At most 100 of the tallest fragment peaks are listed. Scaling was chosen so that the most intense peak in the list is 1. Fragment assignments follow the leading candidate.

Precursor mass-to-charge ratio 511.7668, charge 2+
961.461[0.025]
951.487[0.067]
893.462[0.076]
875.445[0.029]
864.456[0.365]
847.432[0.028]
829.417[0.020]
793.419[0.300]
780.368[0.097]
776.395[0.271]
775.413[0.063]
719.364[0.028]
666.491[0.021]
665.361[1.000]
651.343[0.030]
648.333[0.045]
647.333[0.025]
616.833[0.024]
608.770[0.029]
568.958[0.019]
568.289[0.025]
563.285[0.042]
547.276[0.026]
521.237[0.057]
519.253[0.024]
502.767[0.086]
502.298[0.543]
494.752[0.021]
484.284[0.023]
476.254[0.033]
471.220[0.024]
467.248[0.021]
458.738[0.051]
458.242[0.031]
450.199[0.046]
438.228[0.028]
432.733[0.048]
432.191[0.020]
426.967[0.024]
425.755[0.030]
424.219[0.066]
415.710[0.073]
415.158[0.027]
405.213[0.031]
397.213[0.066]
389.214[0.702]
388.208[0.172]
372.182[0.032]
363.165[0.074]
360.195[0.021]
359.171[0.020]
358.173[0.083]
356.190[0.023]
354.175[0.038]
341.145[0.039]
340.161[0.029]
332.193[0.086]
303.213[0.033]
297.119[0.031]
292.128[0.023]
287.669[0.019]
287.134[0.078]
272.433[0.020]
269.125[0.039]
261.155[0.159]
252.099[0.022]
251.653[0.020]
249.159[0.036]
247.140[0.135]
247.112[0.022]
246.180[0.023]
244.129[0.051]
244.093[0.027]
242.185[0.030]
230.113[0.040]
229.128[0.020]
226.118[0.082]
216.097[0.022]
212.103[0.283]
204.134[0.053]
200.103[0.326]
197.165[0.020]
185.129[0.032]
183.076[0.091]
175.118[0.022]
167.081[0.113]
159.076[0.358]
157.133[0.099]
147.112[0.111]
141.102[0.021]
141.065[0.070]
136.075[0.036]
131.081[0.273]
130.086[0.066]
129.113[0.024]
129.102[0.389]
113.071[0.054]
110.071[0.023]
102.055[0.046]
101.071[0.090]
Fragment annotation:
- 147.112: y1 +K
- 261.155: y2 +N
- 332.193: y3 +A
- 389.214: y4 +G
- 502.298: y5 +I
- 251.653: y5++
- 665.361: y6 +Y
- 793.419: y7 +Q
- 397.213: y7++
- 864.456: y8 +A
- 432.733: y8++
- 951.487: y9 +S
- 159.076: b2 +AS
- 230.113: b3 +A
- 358.173: b4 +Q
- 521.237: b5 +Y
- 129.102: y1-H2O
- 130.086: y1-NH3
- 244.129: y2-NH3
- 648.333: y6-NH3
- 776.395: y7-NH3
- 847.432: y8-NH3
- 424.219: y8-NH3++
- 141.065: b2-H2O
- 212.103: b3-H2O
- 340.161: b4-H2O
- 341.145: b4-NH3
- 131.081: a2
- 200.103: AQ internal
- 269.125: SAQ-H2O internal
- 287.134: SAQ internal
- 292.128: QY internal
- 356.190: IGAN internal
- 363.165: AQY internal
- 405.213: QYI internal
- 450.199: SAQY internal
- 476.254: AQYI internal
- 101.071: Imm-Q
- 136.075: Imm-Y
Call: ASAQYIGANK
Reliability: confident, 99%
PTMs: none; Formula: C44H71N13O15; Mass error: -0.2 ppm; Intensity explained: 72%; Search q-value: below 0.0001; Taxon: [Clostridium] asparagiforme; Precursor neutral mass: 1021.519 Da; Stretches of unproven order: none

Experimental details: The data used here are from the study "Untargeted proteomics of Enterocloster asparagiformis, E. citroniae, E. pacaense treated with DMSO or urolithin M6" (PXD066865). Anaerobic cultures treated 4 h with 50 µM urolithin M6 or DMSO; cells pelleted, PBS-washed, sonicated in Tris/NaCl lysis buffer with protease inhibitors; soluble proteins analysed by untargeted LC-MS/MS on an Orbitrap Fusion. Experimental condition: material: cell lysate; treatment: vehicle (DMSO); time: 4 h. Protease for the digest: trypsin. The instrument used was Orbitrap Fusion.